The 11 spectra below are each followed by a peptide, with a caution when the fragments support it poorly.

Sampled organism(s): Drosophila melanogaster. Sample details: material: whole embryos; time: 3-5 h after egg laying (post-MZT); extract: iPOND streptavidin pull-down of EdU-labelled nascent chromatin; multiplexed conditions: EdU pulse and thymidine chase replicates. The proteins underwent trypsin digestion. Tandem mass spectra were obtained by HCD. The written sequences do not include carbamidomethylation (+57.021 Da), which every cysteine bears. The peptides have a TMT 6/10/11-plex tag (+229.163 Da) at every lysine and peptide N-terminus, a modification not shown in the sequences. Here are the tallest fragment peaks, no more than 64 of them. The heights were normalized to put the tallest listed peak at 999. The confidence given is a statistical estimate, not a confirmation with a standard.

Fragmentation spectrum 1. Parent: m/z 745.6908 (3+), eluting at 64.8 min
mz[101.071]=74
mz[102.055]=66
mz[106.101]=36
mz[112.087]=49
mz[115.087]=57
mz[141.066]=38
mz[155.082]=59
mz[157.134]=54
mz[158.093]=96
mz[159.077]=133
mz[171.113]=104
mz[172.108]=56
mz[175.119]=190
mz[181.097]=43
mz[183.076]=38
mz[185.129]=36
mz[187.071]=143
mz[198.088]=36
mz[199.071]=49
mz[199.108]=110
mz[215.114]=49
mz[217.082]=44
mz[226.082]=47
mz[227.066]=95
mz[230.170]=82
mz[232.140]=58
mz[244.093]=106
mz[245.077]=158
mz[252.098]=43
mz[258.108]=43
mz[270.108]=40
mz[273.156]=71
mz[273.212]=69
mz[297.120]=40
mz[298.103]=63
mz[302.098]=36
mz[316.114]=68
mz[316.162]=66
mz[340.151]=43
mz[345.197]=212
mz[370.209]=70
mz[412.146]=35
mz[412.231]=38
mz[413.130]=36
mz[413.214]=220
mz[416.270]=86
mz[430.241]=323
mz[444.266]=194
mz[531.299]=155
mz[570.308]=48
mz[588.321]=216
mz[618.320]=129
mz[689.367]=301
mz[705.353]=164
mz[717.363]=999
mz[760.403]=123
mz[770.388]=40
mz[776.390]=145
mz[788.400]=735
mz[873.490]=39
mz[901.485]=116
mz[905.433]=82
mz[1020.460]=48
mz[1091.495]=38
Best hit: DVSGEALQDADEASSTPTGR
Probability: 0.99
PTMs: only the fixed ones | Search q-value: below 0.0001 | From protein: Cytokine-like nuclear factor N-PAC (Ndf, Q8T079) | Protein positions: 241-260 | Measured neutral mass: 2234.051 Da
Peak annotations: immonium Q 101.07, immonium E 102.06, immonium R-NH3 112.09, int. AS-H2O 141.07, int. AL-CO 157.13, y1-NH3 158.09, int. AS 159.08, int. TP-CO 171.11, y1 175.12, int. TP-H2O 181.10, int. AL 185.13, int. GE 187.07, int. TP 199.11, y2-NH3 215.11, int. DE-CO 217.08, int. DE-H2O 227.07, intact tag 230.17, y2 232.14, int. QD 244.09, int. DE 245.08, int. GEA 258.11, int. ADE-H2O 298.10, int. DAD 302.10, int. ADE 316.11, y3-NH3 316.16, b1 345.20, y4-H2O 412.23, y4-NH3 413.21, a2 416.27, y4 430.24, b2 444.27, b3 531.30, b4-H2O 570.31, b4 588.32, y6 618.32, a5 689.37, y7 705.35, b5 717.36, a6 760.40, b6-H2O 770.39, y8 776.39, b6 788.40, a7 873.49, b7 901.49, y9 905.43, y10 1020.46, y11 1091.50

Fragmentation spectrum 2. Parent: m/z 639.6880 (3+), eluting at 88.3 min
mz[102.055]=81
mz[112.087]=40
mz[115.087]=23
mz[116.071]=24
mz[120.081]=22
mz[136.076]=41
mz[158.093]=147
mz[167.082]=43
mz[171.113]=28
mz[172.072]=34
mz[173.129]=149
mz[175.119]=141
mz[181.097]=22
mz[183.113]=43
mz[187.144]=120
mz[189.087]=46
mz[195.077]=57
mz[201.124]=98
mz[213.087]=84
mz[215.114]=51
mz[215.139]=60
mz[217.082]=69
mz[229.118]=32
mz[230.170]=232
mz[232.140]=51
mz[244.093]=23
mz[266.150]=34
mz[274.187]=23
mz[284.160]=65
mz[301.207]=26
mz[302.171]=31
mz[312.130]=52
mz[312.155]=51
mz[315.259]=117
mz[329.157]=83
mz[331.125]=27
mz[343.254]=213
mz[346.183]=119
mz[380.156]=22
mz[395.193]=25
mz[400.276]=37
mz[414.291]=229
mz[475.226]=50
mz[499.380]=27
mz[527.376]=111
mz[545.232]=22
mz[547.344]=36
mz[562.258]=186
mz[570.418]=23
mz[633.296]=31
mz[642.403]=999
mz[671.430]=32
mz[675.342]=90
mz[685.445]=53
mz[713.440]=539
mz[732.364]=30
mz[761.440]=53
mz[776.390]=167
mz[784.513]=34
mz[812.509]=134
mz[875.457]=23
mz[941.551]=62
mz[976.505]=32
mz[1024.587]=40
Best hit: IALDAVETVTLSENGR
Probability: 0.99
PTMs: only the fixed ones | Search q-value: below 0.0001 | From protein: T-complex protein 1 subunit gamma (CCT3, P48605) | Protein positions: 177-192 | Measured neutral mass: 1916.042 Da
Peak annotations: immonium E 102.06, immonium R-NH3 112.09, y1-NH3 158.09, int. AV 171.11, int. NG 172.07, int. TV-CO 173.13, y1 175.12, int. TV-H2O 183.11, int. TL-CO 187.14, int. SE-CO 189.09, int. TV 201.12, y2-NH3 215.11, int. TL 215.14, int. SE 217.08, int. LD 229.12, intact tag 230.17, y2 232.14, int. EN 244.09, int. TVT-H2O 284.16, int. TVT 302.17, a1 315.26, y3-NH3 329.16, int. SEN 331.13, b1 343.25, y3 346.18, b2 414.29, y4 475.23, a3 499.38, b3 527.38, y5-NH3 545.23, y5 562.26, b4 642.40, y6 675.34, a5 685.45, b5 713.44, y7 776.39, a6 784.51, b6 812.51, y8 875.46, b7 941.55, y9 976.51, b8-H2O 1024.59

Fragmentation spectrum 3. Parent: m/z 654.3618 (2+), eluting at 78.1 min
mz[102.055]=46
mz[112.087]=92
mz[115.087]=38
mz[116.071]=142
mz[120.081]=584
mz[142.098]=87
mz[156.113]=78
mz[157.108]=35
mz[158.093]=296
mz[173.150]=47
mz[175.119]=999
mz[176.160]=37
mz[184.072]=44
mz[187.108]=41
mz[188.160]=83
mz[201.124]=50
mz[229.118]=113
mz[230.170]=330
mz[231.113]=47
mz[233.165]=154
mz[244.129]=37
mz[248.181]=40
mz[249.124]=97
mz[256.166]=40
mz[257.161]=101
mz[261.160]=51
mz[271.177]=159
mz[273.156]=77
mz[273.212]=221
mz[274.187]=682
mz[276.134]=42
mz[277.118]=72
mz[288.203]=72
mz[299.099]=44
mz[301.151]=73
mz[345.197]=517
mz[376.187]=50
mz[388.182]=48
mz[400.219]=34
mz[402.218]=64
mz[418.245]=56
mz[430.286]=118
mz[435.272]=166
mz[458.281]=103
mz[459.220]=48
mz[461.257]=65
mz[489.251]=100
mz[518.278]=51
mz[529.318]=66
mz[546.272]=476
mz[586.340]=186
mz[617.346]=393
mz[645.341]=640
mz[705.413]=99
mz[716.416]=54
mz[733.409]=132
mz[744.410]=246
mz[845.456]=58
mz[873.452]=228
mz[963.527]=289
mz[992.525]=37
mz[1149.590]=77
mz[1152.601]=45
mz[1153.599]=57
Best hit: DGSGVVEFLR
Probability: 0.99
PTMs: only the fixed ones | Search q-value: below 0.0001 | From protein: LD40489p (SF2, Q9V3W7) | Protein positions: 149-158 | Measured neutral mass: 1306.709 Da
Peak annotations: immonium E 102.06, immonium R-NH3 112.09, immonium F 120.08, y1-H2O 157.11, y1-NH3 158.09, y1 175.12, int. VE-CO 201.12, int. VE 229.12, intact tag 230.17, int. FL-CO 233.17, int. SGV 244.13, int. EF-CO 249.12, int. GVV 256.17, int. FL 261.16, y2-NH3 271.18, int. EF 277.12, y2 288.20, int. GSGV 301.15, b1 345.20, int. VEF 376.19, b2 402.22, y3-NH3 418.25, y3 435.27, a3 461.26, b3 489.25, a4 518.28, b4 546.27, a5 617.35, b5 645.34, a6 716.42, b6 744.41, a7 845.46, b7 873.45, y9 963.53

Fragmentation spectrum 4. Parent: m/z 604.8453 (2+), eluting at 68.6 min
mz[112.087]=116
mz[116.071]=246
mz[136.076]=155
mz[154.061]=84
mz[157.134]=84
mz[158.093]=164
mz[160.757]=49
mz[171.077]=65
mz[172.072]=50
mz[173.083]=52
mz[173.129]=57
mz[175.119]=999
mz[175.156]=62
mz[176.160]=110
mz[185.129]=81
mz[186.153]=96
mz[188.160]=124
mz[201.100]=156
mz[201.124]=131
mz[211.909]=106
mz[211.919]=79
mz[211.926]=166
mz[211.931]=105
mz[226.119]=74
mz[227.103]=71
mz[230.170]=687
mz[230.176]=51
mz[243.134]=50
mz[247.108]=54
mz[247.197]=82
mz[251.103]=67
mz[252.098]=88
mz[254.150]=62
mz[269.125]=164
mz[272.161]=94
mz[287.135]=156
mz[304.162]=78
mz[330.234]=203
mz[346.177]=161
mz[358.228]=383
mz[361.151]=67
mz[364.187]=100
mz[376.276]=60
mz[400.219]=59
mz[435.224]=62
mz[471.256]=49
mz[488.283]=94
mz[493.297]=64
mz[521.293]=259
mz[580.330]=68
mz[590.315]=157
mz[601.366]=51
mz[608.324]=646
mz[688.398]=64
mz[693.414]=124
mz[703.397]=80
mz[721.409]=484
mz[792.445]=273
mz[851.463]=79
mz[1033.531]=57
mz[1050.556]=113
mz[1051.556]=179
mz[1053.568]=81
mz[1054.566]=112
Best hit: QYSLAIER
Probability: 0.99
PTMs: only the fixed ones | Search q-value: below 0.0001 | From protein: LD02225p (Utx, Q9VL07) | Protein positions: 985-992 | Measured neutral mass: 1207.676 Da
Peak annotations: immonium R-NH3 112.09, immonium Y 136.08, int. LA-CO 157.13, y1-NH3 158.09, int. SL-CO 173.13, y1 175.12, int. LA 185.13, int. SL 201.12, intact tag 230.17, int. IE 243.13, int. YS 251.10, int. SLA-H2O 254.15, int. SLA 272.16, y2-NH3 287.14, y2 304.16, a1 330.23, int. YSL-H2O 346.18, b1 358.23, int. YSL 364.19, y3-NH3 400.22, int. YSLA 435.22, y4-NH3 471.26, y4 488.28, a2 493.30, b2 521.29, a3 580.33, b3-H2O 590.32, y5 601.37, b3 608.32, y6 688.40, a4 693.41, b4-H2O 703.40, b4 721.41, b5 792.45, y7 851.46

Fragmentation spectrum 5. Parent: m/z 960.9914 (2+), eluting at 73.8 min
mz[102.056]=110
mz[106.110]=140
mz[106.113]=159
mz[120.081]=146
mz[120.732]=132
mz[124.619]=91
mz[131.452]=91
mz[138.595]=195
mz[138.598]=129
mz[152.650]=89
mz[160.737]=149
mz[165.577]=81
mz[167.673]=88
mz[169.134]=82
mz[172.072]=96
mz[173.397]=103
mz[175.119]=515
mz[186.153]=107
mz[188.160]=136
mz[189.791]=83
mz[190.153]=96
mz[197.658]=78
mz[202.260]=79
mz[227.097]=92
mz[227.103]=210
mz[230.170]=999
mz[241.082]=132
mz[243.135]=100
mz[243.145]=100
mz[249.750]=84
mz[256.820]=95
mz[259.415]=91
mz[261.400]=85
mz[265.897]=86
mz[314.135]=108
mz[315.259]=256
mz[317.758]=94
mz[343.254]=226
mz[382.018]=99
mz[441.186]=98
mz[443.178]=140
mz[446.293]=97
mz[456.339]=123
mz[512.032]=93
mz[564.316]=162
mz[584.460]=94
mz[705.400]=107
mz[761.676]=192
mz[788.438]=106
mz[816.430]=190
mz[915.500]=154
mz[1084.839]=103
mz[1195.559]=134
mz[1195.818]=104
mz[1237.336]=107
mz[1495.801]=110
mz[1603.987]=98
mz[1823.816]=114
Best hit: IEESQVPESEFIER
Probability: 0.90
PTMs: only the fixed ones | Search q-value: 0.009 | From protein: Bifunctional arginine demethylase and lysyl-hydroxylase JMJD6 (JMJD6, Q9VD28) | Protein positions: 54-67 | Measured neutral mass: 1919.968 Da
Peak annotations: immonium E 102.06, immonium F 120.08, y1 175.12, intact tag 230.17, int. PES 314.14, a1 315.26, b1 343.25, int. PESE 443.18, y4 564.32, a5 788.44, b5 816.43, b6 915.50

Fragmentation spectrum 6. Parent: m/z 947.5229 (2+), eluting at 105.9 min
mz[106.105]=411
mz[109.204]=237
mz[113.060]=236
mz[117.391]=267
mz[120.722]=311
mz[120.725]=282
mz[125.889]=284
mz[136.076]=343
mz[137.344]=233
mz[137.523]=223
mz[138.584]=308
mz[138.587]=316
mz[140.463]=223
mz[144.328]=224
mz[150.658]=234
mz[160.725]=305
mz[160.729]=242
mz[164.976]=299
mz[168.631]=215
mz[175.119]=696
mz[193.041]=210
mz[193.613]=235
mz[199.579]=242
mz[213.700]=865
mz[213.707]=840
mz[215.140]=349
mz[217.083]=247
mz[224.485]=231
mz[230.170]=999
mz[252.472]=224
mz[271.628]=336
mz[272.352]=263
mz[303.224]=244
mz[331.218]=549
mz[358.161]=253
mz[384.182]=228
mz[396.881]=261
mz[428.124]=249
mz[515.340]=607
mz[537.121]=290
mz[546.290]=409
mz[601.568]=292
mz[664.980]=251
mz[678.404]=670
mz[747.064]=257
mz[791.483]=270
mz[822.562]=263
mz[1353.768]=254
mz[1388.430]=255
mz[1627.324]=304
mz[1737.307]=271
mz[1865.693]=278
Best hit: TLAYIISELDELER
Probability: 0.90
PTMs: only the fixed ones | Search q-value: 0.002 | From protein: V-type proton ATPase subunit D 1 (Vha36-1, Q9V7D2) | Protein positions: 183-196 | Measured neutral mass: 1893.031 Da
Peak annotations: immonium Y 136.08, y1 175.12, intact tag 230.17, a1 303.22, b1 331.22, int. ELD 358.16, b3 515.34, y4 546.29, b4 678.40, b5 791.48

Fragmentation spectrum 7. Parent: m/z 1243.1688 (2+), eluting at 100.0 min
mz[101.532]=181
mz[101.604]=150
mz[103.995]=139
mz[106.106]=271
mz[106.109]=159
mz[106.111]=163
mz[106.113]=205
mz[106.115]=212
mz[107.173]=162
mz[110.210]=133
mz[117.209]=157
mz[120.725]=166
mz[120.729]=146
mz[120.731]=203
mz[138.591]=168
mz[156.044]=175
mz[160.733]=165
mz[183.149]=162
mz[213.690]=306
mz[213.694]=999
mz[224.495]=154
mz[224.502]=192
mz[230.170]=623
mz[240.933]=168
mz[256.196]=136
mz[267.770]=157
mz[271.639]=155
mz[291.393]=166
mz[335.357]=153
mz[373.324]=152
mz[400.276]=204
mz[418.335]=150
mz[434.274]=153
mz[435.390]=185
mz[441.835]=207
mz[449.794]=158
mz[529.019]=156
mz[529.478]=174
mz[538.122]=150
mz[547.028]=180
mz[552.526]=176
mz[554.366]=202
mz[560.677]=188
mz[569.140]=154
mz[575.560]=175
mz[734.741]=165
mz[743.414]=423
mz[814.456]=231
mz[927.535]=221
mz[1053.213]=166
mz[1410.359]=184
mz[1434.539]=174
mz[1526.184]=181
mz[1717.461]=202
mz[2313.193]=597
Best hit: LGIDDALPLVEDEEFAALVAR
Probability: 0.60
Also possible: something unlisted [0.40]
Measured neutral mass: 2484.323 Da
Peak annotations: intact tag 230.17, b2 400.28, b5 743.41, b6 814.46, b7 927.54

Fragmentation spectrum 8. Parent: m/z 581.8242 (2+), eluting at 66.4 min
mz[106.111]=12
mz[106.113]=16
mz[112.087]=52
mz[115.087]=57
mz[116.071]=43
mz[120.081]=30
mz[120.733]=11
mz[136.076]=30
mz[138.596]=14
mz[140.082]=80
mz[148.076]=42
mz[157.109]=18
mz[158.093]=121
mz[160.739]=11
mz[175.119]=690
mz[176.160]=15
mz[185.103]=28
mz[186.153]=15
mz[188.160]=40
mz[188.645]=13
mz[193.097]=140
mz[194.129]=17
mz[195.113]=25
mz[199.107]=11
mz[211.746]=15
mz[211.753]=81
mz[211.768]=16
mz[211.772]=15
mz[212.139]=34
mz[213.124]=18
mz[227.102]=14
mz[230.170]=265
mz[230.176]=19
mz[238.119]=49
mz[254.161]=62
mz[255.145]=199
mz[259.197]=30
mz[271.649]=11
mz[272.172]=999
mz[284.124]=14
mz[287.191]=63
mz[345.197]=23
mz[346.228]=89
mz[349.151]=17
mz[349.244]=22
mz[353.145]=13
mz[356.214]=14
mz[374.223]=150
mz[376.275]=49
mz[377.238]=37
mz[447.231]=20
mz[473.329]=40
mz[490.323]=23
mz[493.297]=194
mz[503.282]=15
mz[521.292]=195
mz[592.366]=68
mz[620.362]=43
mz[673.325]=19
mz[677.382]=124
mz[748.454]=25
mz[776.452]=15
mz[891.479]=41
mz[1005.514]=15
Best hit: GSFVGVDPR
Probability: 0.99
PTMs: only the fixed ones | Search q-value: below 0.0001 | From protein: Xaa-Pro aminopeptidase ApepP (ApepP, Q9VJG0) | Protein positions: 114-122 | Measured neutral mass: 1161.634 Da
Peak annotations: immonium R-NH3 112.09, immonium F 120.08, y1-H2O 157.11, y1-NH3 158.09, y1 175.12, intact tag 230.17, y2-H2O 254.16, y2-NH3 255.15, a1 259.20, y2 272.17, b1 287.19, a2 346.23, b2-H2O 356.21, b2 374.22, a3 493.30, b3-H2O 503.28, b3 521.29, a4 592.37, b4 620.36, b5 677.38, a6 748.45, b6 776.45, b7 891.48

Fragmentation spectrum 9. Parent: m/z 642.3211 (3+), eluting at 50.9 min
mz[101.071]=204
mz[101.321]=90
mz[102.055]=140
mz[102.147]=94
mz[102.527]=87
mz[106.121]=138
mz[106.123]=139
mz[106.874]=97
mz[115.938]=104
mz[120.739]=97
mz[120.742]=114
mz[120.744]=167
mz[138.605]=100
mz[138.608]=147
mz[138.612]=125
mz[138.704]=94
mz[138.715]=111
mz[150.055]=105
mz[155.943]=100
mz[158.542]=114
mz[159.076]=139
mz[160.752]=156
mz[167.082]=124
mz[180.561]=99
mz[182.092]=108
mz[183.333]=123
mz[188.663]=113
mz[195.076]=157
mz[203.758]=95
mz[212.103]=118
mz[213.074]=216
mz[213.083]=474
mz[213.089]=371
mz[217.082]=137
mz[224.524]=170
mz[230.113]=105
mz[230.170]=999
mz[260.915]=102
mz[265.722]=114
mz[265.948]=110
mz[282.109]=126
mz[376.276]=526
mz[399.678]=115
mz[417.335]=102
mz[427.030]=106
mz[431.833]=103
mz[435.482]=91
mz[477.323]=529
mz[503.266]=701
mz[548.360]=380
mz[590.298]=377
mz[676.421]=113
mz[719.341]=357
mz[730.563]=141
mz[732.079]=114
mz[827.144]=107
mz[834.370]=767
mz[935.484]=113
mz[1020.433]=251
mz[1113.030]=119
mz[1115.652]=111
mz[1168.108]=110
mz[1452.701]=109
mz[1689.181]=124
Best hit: GTDSEDADQTQATK
Probability: 0.99
PTMs: only the fixed ones | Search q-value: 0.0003 | From protein: Zinc finger protein indra (indra, Q8IRH5) | Protein positions: 359-372 | Measured neutral mass: 1923.941 Da
Peak annotations: immonium Q 101.07, immonium E 102.06, intact tag 230.17, y1 376.28, y2 477.32, b3 503.27, y3 548.36, b4 590.30, y4 676.42, b5 719.34, b6 834.37, b8 1020.43

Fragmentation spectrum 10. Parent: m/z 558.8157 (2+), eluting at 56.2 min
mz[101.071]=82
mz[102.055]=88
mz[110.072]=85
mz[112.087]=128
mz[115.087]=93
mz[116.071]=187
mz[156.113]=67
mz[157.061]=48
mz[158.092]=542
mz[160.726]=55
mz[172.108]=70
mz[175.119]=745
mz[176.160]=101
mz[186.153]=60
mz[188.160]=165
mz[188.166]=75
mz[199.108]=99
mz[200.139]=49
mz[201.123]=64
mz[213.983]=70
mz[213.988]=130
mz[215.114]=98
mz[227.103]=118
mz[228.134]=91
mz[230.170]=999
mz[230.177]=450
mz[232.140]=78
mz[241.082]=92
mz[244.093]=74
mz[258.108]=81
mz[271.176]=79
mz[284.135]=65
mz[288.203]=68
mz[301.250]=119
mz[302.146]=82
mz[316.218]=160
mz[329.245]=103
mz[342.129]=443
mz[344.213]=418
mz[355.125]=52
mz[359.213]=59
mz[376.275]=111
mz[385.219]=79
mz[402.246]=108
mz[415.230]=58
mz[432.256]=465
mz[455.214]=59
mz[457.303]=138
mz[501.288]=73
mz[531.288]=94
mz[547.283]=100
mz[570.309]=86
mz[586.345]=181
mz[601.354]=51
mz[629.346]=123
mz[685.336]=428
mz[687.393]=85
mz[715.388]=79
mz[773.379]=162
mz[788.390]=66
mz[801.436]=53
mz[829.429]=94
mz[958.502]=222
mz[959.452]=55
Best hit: VQEENLR
Probability: 0.99
PTMs: only the fixed ones | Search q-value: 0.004 | From protein: ATPase family AAA domain-containing protein 3A homolog (bor, Q9VEX6) | Protein positions: 157-163 | Measured neutral mass: 1115.617 Da
Peak annotations: immonium Q 101.07, immonium E 102.06, immonium R-NH3 112.09, y1-NH3 158.09, y1 175.12, intact tag 230.17, y2-NH3 271.18, y2 288.20, b1 329.25, y3-NH3 385.22, y3 402.25, b2 457.30, y4 531.29, b3 586.35, a4 687.39, b4 715.39, y6 788.39, a5 801.44, b5 829.43

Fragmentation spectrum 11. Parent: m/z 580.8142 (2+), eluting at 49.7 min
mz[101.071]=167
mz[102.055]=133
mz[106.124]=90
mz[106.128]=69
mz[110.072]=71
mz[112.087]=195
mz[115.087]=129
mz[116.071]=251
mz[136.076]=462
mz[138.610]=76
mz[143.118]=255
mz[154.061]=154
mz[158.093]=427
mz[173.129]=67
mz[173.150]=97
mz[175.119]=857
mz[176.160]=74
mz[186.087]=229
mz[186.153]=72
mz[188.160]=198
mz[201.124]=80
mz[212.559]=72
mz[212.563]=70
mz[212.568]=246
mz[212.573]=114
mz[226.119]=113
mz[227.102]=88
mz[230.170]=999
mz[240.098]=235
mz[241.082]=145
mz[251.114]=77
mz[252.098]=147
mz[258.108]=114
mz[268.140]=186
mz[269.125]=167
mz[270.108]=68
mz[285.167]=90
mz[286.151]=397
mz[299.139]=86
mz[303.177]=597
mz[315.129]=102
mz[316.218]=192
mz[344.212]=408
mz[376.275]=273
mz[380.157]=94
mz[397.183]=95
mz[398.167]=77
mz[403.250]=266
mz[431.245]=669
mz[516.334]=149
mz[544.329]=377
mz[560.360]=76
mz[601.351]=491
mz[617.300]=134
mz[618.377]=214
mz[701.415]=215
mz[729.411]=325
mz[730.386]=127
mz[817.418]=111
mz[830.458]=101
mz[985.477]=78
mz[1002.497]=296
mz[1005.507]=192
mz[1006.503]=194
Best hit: NSLGQEQR
Probability: 0.99
PTMs: only the fixed ones | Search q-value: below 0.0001 | Measured neutral mass: 1159.614 Da
Peak annotations: immonium Q 101.07, immonium E 102.06, immonium R-NH3 112.09, y1-NH3 158.09, int. SL-CO 173.13, y1 175.12, int. GQ 186.09, int. SL 201.12, intact tag 230.17, int. QE-H2O 240.10, int. QE 258.11, y2-H2O 285.17, y2-NH3 286.15, y2 303.18, int. GQE 315.13, a1 316.22, b1 344.21, a2 403.25, b2 431.25, a3 516.33, b3 544.33, b4 601.35, y5 617.30, a5 701.42, b5 729.41, y6 730.39, y7 817.42